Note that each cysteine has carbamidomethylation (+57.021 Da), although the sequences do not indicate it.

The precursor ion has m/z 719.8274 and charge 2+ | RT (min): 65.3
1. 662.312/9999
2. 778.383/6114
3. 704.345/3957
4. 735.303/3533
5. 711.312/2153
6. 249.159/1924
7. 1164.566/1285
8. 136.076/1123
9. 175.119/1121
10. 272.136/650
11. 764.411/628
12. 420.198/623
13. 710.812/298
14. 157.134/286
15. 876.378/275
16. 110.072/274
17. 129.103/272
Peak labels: 175.119 -> y1; 704.345 -> y6; 662.312 -> y11²⁺; 272.136 -> b2; 735.303 -> b6; 710.812 -> precursor-H2O²⁺; 711.312 -> precursor-NH3²⁺; 136.076 -> imm. Y
Best match: DRQYGDASWQGR
How sure: 0.90
Modified residues: none; Error: +1.2 ppm; Explained intensity: 66%; Bonds covered: 4 of 11; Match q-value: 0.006; Protein: GTPase Der (der, Q88PJ3); Position in protein: 39-50; Precursor neutral mass: 1437.640 Da

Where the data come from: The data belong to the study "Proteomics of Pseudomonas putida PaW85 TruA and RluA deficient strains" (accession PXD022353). Organism(s): Pseudomonas putida KT2440. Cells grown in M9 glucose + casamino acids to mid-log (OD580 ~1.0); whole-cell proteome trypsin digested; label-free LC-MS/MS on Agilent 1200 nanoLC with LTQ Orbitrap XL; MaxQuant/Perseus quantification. Recorded for this sample: strain: PaW85 (KT2440 isogenic); material: whole cells; genotype: wild type; medium: M9 glucose + casamino acids; time: mid-log phase. Digestion protease: trypsin. The measurements were made on LTQ Orbitrap XL.